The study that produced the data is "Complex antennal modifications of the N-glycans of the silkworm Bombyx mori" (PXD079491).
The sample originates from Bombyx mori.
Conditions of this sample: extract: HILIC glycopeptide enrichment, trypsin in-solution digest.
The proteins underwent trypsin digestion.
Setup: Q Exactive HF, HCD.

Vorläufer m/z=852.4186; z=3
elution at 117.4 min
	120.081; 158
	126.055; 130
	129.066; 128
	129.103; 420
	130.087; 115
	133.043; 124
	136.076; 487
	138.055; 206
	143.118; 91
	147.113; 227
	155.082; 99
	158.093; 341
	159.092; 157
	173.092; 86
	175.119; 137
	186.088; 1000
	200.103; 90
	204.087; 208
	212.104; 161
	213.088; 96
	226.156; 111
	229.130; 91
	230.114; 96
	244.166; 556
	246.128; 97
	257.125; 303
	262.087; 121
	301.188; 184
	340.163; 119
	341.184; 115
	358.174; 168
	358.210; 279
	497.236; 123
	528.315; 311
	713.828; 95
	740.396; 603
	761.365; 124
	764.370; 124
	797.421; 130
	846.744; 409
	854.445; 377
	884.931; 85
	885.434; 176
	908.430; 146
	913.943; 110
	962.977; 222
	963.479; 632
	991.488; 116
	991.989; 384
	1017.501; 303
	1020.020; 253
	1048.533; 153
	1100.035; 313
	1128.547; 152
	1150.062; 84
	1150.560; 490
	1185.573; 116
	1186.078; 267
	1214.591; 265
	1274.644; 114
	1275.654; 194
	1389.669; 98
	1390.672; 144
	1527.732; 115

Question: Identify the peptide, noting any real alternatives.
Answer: (+57.02)-AGATC(+57.02)IGVIEHDGSIYNPDGINPK
Est. probability: 0.85
Lower-ranked matches: another sequence or form (prob. 0.15)

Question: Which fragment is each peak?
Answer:
| m/z | ion |
|---|---|
| 129.07 | b1 |
| 129.10 | y1-H2O |
| 130.09 | y1-NH3 |
| 133.04 | imm(C(cam)) |
| 136.08 | imm(Y) |
| 147.11 | y1 |
| 155.08 | internal-AT-H2O |
| 158.09 | a2 |
| 173.09 | internal-AT |
| 186.09 | b2 |
| 212.10 | internal-NP |
| 213.09 | internal-PD |
| 226.16 | y2-H2O |
| 229.13 | a3 |
| 230.11 | internal-GAT |
| 244.17 | y2 |
| 257.13 | b3 |
| 262.09 | internal-TC(+57.02) |
| 340.16 | b4-H2O |
| 341.18 | y3-NH3 |
| 358.17 | b4 |
| 358.21 | y3 |
| 497.24 | internal-PDGIN |
| 528.32 | y5 |
| 740.40 | y7 |
| 846.74 | parent-NH3 3+ |
| 854.45 | y8 |
| 884.93 | y16 2+ |
| 885.43 | y16 2+ M+1 |
| 908.43 | b17 2+ |
| 962.98 | y18 2+ |
| 1017.50 | y9 |
| 1150.06 | y21 2+ |
| 1185.57 | y22 2+ |
| 1186.08 | y22 2+ M+1 |
| 1274.64 | y12 |
| 1389.67 | y13 |
| 1390.67 | y13 M+1 |

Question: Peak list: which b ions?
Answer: b1, b2, b3, b4 and b17.